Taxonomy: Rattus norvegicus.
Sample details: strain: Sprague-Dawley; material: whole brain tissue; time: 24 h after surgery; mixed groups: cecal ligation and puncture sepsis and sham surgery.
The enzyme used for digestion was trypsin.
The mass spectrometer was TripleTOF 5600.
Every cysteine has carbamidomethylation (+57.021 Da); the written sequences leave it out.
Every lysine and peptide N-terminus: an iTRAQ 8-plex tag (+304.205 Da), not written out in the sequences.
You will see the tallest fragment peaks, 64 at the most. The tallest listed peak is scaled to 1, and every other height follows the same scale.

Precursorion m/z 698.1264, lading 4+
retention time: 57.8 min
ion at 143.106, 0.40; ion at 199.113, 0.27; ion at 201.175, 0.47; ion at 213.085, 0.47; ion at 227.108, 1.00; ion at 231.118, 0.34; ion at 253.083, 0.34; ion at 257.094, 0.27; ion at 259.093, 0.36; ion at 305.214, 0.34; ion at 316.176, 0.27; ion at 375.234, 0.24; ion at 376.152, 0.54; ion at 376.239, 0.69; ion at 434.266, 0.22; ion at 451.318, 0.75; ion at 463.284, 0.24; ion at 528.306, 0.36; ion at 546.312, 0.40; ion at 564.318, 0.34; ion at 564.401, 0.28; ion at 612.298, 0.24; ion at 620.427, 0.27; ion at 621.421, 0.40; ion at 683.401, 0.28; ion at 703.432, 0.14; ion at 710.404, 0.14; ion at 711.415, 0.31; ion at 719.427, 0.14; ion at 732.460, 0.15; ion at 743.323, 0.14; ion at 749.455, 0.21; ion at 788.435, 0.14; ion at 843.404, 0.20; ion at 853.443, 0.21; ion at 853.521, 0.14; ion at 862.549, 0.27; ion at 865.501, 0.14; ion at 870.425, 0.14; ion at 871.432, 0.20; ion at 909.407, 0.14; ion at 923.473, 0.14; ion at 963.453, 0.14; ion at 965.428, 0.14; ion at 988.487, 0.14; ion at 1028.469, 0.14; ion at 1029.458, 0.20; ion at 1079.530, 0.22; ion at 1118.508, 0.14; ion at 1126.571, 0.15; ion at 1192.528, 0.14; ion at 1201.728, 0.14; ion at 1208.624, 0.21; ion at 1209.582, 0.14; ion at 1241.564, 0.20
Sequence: ASTFCGTPDYIAPEILQGLK, probability 0.90
Calculated mass: 2788.4931 Da
Backbone bonds with an ion: 9 of 19
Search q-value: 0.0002
Protein match: Protein kinase C delta type (Prkcd, P09215)
Neutral mass: 2788.476 Da
Peak annotations: 305.21 is intact tag; 376.15 is internal PDY; 451.32 is y1; 463.28 is b2; 546.31 is b3-H2O; 564.32 is b3; 564.40 is y2; 621.42 is y3; 732.46 is y4-NH3; 871.43 is b5; 1126.57 is b8; 1201.73 is y8; 1241.56 is b9